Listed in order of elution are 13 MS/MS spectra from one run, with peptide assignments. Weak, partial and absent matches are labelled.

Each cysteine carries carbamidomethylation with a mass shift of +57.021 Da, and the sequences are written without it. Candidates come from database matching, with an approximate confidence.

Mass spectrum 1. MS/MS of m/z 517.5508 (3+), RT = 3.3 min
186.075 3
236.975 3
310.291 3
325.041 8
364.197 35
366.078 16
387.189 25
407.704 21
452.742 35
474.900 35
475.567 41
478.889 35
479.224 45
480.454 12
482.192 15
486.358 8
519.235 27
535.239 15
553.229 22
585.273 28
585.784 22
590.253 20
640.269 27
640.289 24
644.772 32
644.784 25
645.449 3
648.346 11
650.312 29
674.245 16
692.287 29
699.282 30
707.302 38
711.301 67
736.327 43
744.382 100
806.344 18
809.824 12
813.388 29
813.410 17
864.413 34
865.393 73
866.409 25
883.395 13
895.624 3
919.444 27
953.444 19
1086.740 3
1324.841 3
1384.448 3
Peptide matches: {"HQDTASS(+79.97)PKDQEK": "almost certain, 98%"}
Explained peaks:
m/z 744.38: y6+
m/z 707.30: y12++
m/z 519.24: y4+
m/z 640.27: b6+
m/z 387.19: y3-NH3+
m/z 553.23: b5+
m/z 806.34: b8-H3PO4+
m/z 813.41: y7-H3PO4+
m/z 535.24: y9++
m/z 482.19: b4+

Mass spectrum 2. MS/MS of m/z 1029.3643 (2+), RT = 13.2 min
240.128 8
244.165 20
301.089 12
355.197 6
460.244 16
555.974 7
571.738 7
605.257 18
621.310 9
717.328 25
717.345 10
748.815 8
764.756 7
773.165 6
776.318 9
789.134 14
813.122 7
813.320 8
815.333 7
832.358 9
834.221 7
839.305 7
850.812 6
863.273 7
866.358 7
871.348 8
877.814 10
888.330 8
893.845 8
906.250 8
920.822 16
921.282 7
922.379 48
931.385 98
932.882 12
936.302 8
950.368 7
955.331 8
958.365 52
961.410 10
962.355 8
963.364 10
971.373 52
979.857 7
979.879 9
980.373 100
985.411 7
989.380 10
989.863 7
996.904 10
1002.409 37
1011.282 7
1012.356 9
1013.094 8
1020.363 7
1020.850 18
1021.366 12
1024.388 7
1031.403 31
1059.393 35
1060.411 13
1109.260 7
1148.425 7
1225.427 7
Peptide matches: {"MSEKET(+79.97)S(+79.97)SGEDQESEPK": "about even, 40%", "MSEKETS(+79.97)S(+79.97)GEDQESEPK": "less likely, 30%", "MSEKET(+79.97)SS(+79.97)GEDQESEPK": "less likely, 20%"}
Positional isomers that this scan does not fully resolve.
Explained peaks under the best match:
m/z 980.37: prec-H3PO4++
m/z 244.17: y2+
m/z 605.26: b5+
m/z 1020.85: prec-NH3++
m/z 460.24: y4+
m/z 961.41: y8+
m/z 717.35: y6+
m/z 832.36: y7+
m/z 871.35: y15-H3PO4++
m/z 955.33: y16-NH3++
m/z 815.33: y7-NH3+
m/z 1020.36: prec-H2O++
m/z 355.20: y3-H2O+

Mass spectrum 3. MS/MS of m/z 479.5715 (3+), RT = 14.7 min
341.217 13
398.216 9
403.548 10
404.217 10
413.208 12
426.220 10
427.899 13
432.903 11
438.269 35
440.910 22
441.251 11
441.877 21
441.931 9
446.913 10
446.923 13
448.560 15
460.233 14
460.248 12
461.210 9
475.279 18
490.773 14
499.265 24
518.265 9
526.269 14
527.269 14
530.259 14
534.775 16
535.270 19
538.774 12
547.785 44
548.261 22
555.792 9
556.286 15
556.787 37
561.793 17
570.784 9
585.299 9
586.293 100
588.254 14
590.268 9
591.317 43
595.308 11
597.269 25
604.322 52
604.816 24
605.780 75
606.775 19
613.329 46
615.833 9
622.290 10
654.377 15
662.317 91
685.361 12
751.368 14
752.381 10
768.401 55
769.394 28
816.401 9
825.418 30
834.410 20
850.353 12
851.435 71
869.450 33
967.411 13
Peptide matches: {"LLDKTT(+79.97)VSHNTK": "highly likely, 85%", "LLDKT(+79.97)TVSHNTK": "less likely, 15%"}
Positional isomers that this scan does not fully resolve.
Explained peaks under the best match:
m/z 586.29: y5+
m/z 662.32: y11++
m/z 605.78: y10++
m/z 851.44: b7+
m/z 768.40: y7-H3PO4+
m/z 613.33: y11-H3PO4++
m/z 556.79: y10-H3PO4++
m/z 869.45: y8-H3PO4+
m/z 597.27: y10-NH3++
m/z 499.27: y4+
m/z 548.26: y9++
m/z 441.88: y11+++
m/z 834.41: b7-NH3+
m/z 654.38: b6-H3PO4+
m/z 967.41: y8+
m/z 685.36: y6+
m/z 426.22: b7++
m/z 446.91: prec-H3PO4+++

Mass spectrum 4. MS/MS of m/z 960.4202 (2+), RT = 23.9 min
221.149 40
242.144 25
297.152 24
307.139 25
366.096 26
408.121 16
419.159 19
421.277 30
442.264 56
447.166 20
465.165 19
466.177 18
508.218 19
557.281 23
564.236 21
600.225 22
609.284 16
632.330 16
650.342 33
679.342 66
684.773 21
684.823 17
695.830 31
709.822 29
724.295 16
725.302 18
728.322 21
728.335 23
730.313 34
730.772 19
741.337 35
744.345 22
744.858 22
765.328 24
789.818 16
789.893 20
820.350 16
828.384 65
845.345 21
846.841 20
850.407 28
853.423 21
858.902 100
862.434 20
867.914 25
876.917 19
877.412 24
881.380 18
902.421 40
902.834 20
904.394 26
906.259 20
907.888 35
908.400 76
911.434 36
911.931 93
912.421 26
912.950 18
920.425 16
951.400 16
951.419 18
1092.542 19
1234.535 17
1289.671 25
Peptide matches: {"S(+79.97)PTVS(+79.97)PVPSHNQSPPTK": "more likely than not, 70%", "S(+79.97)PTVSPVPSHNQS(+79.97)PPTK": "less likely, 15%"}
Positional isomers that this scan does not fully resolve.
Explained peaks under the best match:
m/z 679.34: y13-H3PO4++
m/z 828.38: y15++
m/z 442.26: y4+
m/z 911.43: prec-H3PO4++
m/z 730.31: b7-H3PO4+
m/z 867.91: y16-H2O++
m/z 877.41: y16++ iso1
m/z 728.34: y13++
m/z 447.17: b4-H2O+
m/z 730.77: b13-H2O++
m/z 876.92: y16++
m/z 1092.54: y10+
m/z 951.42: prec-H2O++

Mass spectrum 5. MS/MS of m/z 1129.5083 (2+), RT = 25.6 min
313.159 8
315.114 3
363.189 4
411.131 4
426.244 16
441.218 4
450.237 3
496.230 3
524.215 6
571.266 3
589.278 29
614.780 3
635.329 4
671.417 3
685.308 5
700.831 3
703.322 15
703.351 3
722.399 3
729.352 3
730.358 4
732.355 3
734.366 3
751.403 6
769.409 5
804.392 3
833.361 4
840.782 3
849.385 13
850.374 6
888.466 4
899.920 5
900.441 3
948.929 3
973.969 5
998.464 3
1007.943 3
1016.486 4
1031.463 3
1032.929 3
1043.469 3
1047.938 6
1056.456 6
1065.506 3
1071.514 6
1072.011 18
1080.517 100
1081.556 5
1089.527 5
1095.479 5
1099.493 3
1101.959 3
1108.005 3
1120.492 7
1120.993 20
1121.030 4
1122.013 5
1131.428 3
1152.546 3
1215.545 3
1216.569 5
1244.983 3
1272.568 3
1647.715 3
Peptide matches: {"RSS(+79.97)LPLDHGSPAQENPESEK": "more likely than not, 75%", "RS(+79.97)SLPLDHGSPAQENPESEK": "less likely, 25%"}
Positional isomers that this scan does not fully resolve.
Explained peaks under the best match:
m/z 1080.52: prec-H3PO4++
m/z 589.28: y5+
m/z 1120.99: prec-NH3++
m/z 426.24: b4-H3PO4+
m/z 703.32: y6+
m/z 849.39: b7+
m/z 313.16: b3-H3PO4+
m/z 1120.49: prec-H2O++
m/z 751.40: b7-H3PO4+
m/z 1047.94: b19-NH3++
m/z 524.22: b4+
m/z 1056.46: b19++
m/z 685.31: y6-H2O+
m/z 411.13: b3+
m/z 888.47: b8-H3PO4+
m/z 363.19: y3+
m/z 1043.47: b9+
m/z 1272.57: y12+
m/z 1215.55: y11+
m/z 1007.94: y18++
m/z 571.27: y5-H2O+
m/z 734.37: b6+
m/z 1031.46: y9+
m/z 496.23: a4+
m/z 729.35: b14-H3PO4++

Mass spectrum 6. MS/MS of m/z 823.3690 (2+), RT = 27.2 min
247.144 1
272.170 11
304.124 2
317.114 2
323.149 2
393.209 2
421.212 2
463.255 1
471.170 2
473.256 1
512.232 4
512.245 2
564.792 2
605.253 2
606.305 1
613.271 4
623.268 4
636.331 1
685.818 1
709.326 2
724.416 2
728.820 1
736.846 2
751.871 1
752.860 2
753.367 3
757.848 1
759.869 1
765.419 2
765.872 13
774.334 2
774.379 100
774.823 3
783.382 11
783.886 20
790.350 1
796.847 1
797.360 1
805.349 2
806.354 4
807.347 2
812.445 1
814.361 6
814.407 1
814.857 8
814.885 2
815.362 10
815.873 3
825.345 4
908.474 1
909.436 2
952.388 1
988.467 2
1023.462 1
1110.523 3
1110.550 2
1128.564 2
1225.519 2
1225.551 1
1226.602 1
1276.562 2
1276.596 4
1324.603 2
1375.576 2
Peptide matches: {"SSFVSDNSLNRS(+79.97)PR": "highly likely, 95%"}
Explained peaks:
m/z 774.38: prec-H3PO4++
m/z 272.17: y2+
m/z 815.36: prec-NH3++ iso1
m/z 814.86: prec-NH3++
m/z 814.36: prec-H2O++
m/z 613.27: y10++
m/z 623.27: b6+
m/z 1276.60: b12-H3PO4+
m/z 304.12: b3-H2O+
m/z 1225.52: y10+
m/z 1324.60: y11+
m/z 709.33: y5+
m/z 724.42: y6-H3PO4+
m/z 512.25: y8++
m/z 421.21: b4+
m/z 909.44: y7+
m/z 605.25: b6-H2O+
m/z 463.26: y8-H3PO4++
m/z 1023.46: y8+
m/z 1226.60: y11-H3PO4+
m/z 247.14: int. FV

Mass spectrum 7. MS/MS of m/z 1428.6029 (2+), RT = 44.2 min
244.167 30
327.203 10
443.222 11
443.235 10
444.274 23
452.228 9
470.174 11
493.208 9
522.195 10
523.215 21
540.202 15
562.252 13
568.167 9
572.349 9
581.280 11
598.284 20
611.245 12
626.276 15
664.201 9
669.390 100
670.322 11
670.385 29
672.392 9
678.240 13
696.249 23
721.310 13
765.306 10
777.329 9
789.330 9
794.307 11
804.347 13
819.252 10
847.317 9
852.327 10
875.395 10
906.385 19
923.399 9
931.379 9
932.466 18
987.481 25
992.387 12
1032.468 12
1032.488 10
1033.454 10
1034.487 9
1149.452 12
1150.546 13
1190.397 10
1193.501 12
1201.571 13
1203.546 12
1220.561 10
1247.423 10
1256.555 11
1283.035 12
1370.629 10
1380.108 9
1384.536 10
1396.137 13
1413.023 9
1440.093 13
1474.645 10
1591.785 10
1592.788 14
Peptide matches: {"T(+79.97)ASISSS(+79.97)PSEGTPTVGSYGCTPQSLPK": "less likely, 20%", "TAS(+79.97)ISSS(+79.97)PSEGTPTVGSYGCTPQSLPK": "less likely, 15%", "TASIS(+79.97)SS(+79.97)PSEGTPTVGSYGCTPQSLPK": "less likely, 15%"}
Positional isomers that this scan does not fully resolve.
Explained peaks under the best match:
m/z 669.39: y6+
m/z 244.17: y2+
m/z 987.48: y9+
m/z 444.27: y4+
m/z 696.25: b7-H3PO4+
m/z 540.20: b5+
m/z 1592.79: y15+ iso1
m/z 1150.55: y10+
m/z 1193.50: y23-H2O++
m/z 1220.56: y11-NH3+
m/z 522.20: b5-H2O+
m/z 1591.79: y15+
m/z 1247.42: b12-H2O+
m/z 572.35: y5+

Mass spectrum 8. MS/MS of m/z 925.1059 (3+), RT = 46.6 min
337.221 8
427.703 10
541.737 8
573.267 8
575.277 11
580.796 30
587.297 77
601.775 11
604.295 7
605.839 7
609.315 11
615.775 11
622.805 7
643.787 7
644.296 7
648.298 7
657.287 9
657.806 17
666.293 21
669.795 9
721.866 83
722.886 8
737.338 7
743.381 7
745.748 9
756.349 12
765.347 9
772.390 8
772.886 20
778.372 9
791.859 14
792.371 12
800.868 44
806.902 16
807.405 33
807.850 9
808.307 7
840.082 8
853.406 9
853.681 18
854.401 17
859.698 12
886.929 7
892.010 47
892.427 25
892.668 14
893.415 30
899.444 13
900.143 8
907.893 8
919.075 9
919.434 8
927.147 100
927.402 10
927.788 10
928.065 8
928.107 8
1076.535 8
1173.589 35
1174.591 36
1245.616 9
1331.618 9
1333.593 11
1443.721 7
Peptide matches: {"S(+79.97)PLLSASHSGNVTPTAPPYLQESSPR": "about even, 50%", "SPLLS(+79.97)ASHSGNVTPTAPPYLQESSPR": "less likely, 5%"}
Positional isomers that this scan does not fully resolve.
Explained peaks under the best match:
m/z 721.87: y13++
m/z 587.30: y10++
m/z 800.87: b16++
m/z 1174.59: y10+ iso1
m/z 1173.59: y10+
m/z 666.29: b13++
m/z 791.86: b16-H2O++
m/z 756.35: b15-H2O++
m/z 575.28: y5+
m/z 615.78: b12++
m/z 657.29: b13-H2O++
m/z 765.35: b15++
m/z 919.43: prec-NH3+++
m/z 772.39: y14++
m/z 1076.54: y9+

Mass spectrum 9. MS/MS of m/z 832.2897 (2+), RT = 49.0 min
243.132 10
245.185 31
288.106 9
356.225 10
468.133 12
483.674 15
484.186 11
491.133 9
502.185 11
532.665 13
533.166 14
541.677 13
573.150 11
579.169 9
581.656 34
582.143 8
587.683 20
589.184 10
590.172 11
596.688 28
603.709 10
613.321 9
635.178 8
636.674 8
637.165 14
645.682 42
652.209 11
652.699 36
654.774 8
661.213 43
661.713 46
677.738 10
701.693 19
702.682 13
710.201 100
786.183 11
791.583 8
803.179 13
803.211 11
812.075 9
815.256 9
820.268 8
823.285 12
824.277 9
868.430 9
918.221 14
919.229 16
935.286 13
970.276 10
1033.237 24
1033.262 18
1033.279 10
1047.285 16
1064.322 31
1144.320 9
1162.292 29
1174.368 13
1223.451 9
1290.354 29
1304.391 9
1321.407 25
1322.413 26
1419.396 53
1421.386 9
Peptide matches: {"QGPS(+79.97)GS(+79.97)EDDEQELL": "highly likely, 90%"}
Explained peaks:
m/z 1419.40: b12+
m/z 1064.32: b10-H3PO4+
m/z 245.19: y2+
m/z 1162.29: b10+
m/z 1290.35: b11+
m/z 1322.41: b12-H3PO4+ iso1
m/z 1321.41: b12-H3PO4+
m/z 1033.26: b9+
m/z 919.23: b8+ iso1
m/z 918.22: b8+
m/z 935.29: b9-H3PO4+
m/z 823.29: prec-H2O++
m/z 786.18: b7-NH3+
m/z 803.21: b7+
m/z 356.23: y3-H2O+
m/z 613.32: y5-H2O+

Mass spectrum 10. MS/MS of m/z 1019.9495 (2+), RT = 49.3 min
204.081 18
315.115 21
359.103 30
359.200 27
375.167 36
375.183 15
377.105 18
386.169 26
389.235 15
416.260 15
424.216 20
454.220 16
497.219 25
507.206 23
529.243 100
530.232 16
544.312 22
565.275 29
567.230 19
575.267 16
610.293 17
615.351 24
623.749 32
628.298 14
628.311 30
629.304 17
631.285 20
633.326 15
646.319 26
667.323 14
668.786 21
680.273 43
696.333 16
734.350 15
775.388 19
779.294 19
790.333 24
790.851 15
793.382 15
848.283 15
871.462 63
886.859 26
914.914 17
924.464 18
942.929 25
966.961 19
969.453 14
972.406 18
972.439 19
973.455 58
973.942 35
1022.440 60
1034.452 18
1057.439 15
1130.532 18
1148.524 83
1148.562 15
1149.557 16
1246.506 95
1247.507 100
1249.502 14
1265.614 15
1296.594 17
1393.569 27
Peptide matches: {"ACTLTVFPPEENPGS(+79.97)PSR": "highly likely, 85%"}
Explained peaks:
m/z 1247.51: y11+ iso1
m/z 529.24: b5-H2O+
m/z 1246.51: y11+
m/z 1148.52: y11-H3PO4+
m/z 680.27: y6+
m/z 375.17: int. CTL
m/z 623.75: y11++
m/z 628.31: b6-H2O+
m/z 1393.57: y12+
m/z 359.20: y3+
m/z 646.32: b6+
m/z 315.12: b3-H2O+
m/z 775.39: b7-H2O+
m/z 204.08: a2+
m/z 696.33: y7-H3PO4+
m/z 793.38: b7+

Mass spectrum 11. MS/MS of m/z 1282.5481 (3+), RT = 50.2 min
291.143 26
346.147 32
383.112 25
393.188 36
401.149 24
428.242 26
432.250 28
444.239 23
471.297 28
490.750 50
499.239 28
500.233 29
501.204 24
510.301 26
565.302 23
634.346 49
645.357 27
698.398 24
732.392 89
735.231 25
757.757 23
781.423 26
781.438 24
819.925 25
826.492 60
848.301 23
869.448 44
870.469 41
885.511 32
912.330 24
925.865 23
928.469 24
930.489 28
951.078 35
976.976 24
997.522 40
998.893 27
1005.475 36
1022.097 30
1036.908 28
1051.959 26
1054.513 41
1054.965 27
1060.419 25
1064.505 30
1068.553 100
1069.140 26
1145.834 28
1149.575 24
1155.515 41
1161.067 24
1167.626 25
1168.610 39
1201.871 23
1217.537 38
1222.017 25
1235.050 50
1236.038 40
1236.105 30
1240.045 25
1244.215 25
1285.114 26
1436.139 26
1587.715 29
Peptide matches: {"VPAPDTSIEETES(+79.97)DASS(+79.97)DSEDVSAVVAQHSLTQQR": "less likely, 10%", "VPAPDTSIEETESDAS(+79.97)S(+79.97)DSEDVSAVVAQHSLTQQR": "less likely, 10%", "VPAPDTSIEETES(+79.97)DAS(+79.97)SDSEDVSAVVAQHSLTQQR": "less likely, 5%", "VPAPDTS(+79.97)IEETES(+79.97)DASSDSEDVSAVVAQHSLTQQR": "less likely, 5%"}
Positional isomers that this scan does not fully resolve.
Explained peaks under the best match:
m/z 1068.55: y9+
m/z 732.39: y6+
m/z 490.75: y8-NH3++
m/z 869.45: y7+
m/z 997.52: y8+
m/z 645.36: y5+
m/z 781.42: b8+
m/z 819.93: y15++
m/z 1240.05: y23-H3PO4++
m/z 1167.63: y10+
m/z 976.98: y18-NH3++

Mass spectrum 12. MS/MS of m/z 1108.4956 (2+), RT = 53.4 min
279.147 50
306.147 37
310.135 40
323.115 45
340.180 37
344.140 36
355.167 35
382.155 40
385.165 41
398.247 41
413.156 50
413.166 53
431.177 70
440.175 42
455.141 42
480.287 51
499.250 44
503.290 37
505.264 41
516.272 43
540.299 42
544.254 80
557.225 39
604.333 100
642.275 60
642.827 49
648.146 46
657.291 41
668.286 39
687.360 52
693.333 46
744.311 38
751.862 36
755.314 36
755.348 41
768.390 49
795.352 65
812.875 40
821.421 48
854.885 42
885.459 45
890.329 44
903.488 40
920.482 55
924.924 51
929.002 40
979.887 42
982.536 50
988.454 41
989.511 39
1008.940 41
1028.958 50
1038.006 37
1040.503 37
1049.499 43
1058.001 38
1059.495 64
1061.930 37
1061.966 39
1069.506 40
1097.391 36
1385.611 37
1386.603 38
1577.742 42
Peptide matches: {"SLDDLESATVS(+79.97)DGELTGADLK": "about even, 50%", "SLDDLESAT(+79.97)VSDGELTGADLK": "less likely, 20%", "SLDDLES(+79.97)ATVSDGELTGADLK": "less likely, 15%"}
Positional isomers that this scan does not fully resolve.
Explained peaks under the best match:
m/z 604.33: y6+
m/z 544.25: b5+
m/z 431.18: b4+
m/z 1059.50: prec-H3PO4++
m/z 413.17: b4-H2O+
m/z 885.46: y9-H2O+
m/z 903.49: y9+
m/z 1386.60: y13+ iso1
m/z 503.29: y5+
m/z 1385.61: y13+

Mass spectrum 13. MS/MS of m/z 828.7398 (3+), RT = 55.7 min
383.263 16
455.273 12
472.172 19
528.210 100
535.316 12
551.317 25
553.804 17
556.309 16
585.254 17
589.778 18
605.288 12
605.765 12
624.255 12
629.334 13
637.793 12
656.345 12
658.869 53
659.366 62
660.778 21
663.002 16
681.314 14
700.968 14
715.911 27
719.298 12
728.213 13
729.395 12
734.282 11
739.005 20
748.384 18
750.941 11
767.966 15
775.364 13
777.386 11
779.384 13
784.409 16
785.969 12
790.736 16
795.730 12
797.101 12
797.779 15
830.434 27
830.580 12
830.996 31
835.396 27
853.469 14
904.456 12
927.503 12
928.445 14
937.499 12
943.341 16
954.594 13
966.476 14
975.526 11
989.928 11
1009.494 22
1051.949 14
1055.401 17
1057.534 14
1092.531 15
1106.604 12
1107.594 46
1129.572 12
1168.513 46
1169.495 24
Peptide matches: {"RCS(+79.97)QCGILLPLPILNQHQEK": "about even, 60%"}
Explained peaks:
m/z 528.21: b8++
m/z 659.37: y11++ iso1
m/z 658.87: y11++
m/z 1168.51: b9+
m/z 553.80: y9++
m/z 1055.40: b8+
m/z 681.31: b11-NH3++
m/z 1106.60: y9+

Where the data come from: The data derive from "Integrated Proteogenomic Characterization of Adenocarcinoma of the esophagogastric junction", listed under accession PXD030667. Sample organism: Homo sapiens. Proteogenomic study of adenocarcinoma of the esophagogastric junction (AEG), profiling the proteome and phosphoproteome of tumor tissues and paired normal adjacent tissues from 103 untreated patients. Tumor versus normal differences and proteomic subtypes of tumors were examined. Proteins were digested with trypsin. Note that the instrument was autoflex.